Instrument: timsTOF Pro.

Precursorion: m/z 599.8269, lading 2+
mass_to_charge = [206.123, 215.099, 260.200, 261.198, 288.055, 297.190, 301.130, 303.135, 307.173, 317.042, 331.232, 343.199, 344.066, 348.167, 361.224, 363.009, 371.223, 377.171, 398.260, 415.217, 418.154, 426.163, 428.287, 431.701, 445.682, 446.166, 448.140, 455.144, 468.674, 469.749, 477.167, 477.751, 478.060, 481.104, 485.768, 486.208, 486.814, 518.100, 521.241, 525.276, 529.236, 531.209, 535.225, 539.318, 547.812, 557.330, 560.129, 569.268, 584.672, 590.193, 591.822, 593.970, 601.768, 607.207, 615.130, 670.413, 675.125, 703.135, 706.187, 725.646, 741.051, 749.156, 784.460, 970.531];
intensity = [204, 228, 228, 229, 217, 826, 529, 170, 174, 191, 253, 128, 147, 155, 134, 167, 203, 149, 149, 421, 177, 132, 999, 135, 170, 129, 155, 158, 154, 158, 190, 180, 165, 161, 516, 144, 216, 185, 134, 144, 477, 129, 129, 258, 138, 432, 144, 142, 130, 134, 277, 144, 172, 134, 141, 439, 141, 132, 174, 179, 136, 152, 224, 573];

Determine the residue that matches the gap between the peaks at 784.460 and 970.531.
The spacing of 186.071 matches tryptophan (W), whose residue mass is 186.079.

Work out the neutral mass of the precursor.
1197.639 Da; that is (m/z − 1.00728) times 2.

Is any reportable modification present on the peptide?
No modifications to list.

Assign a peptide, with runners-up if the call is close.
DIWNIEPAKL, probability 99%

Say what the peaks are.
m/z 260.200: y2
m/z 331.232: y3
m/z 428.287: y4
m/z 557.330: y5
m/z 670.413: y6
m/z 784.460: y7
m/z 970.531: y8
m/z 485.768: y8++
m/z 529.236: b4
m/z 539.318: y5-H2O
m/z 525.276: b9-H2O++
m/z 297.190: internal PAK

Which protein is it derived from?
Alpha-1,4 glucan phosphorylase (LOC101506144, A0A1S2XHJ1, Cicer arietinum), residues 976 to 985.

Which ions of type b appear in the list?
b4.

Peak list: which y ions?
y2, y3, y4, y5, y6, y7 and y8.

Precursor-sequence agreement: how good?
The calculated m/z is 599.8270, so the error is -0.1 ppm.